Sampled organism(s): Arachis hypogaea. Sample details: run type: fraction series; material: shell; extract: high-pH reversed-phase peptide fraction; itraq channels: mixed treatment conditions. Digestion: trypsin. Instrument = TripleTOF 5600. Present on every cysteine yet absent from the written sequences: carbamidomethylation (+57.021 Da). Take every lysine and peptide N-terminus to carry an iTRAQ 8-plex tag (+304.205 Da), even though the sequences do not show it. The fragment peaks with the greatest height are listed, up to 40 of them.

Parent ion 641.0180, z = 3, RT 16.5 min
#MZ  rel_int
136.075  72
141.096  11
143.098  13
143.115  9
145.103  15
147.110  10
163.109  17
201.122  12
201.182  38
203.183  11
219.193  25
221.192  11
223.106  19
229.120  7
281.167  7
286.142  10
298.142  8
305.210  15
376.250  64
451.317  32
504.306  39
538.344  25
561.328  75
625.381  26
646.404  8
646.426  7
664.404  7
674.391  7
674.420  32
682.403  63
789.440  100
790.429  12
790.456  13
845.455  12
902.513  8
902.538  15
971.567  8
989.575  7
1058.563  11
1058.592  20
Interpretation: AQGIDLSSYGSSK - 99%
Precursor error: -4.8 ppm
From protein: NAD-dependent epimerase/dehydratase domain-containing protein (Ahy_A06g027525, A0A445CNY6)
Residues: 344-356
Measured neutral mass: 1920.032 Da
Order not shown by the fragments: none
Peaks accounted for: 136.075 Imm-Y, 201.122 int(LS), 229.120 int(ID), 305.210 intact tag, 376.250 b1, 451.317 y1, 504.306 b2, 538.344 y2, 561.328 b3, 625.381 y3, 674.420 b4, 682.403 y4, 789.440 b5, 845.455 y5, 902.513 b6, 1058.592 b8-H2O